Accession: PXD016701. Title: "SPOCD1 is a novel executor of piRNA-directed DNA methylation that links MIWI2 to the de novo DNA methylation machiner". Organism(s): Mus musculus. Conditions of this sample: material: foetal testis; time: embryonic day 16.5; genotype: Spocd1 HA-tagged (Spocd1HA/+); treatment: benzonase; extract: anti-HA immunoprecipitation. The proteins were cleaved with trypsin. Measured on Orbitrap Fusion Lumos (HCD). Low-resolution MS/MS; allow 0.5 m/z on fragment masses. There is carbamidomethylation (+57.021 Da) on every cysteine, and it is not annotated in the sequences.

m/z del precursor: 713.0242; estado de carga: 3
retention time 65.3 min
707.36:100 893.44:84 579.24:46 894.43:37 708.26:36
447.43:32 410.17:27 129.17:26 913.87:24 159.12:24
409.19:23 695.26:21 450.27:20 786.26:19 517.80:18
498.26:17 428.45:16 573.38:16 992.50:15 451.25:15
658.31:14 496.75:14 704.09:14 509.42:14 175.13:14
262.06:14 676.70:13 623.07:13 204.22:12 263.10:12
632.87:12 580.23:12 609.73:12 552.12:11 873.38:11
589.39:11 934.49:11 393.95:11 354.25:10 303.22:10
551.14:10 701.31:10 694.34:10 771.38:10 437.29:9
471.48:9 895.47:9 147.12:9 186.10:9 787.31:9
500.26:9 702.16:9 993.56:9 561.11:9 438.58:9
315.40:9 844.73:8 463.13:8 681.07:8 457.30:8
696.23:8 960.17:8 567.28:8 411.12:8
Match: LREVCQSSGQVWKEQFR (almost certain, 99%)
Modifications: only the fixed ones; Theoretical neutral mass: 2136.0535 Da; Precursor error: -1.3 ppm; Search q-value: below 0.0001; Neutral mass: 2136.051 Da
Fragment ions:
159.12 → imm W
175.13 → y1
354.25 → y5(2+)
437.29 → b7(2+)
447.43 → y6(2+)
450.27 → y3
496.75 → y7(2+)
498.26 → b4
500.26 → b9-H2O(2+)
509.42 → b9(2+)
573.38 → b10(2+)
579.24 → y4
580.23 → y4 13C
589.39 → y9(2+)
623.07 → b11(2+)
632.87 → y10(2+)
658.31 → b5
707.36 → y5
708.26 → y5 13C
844.73 → b14(2+)
873.38 → b7
893.44 → y6
894.43 → y6 13C
934.49 → y15(2+)
992.50 → y7
993.56 → y7 13C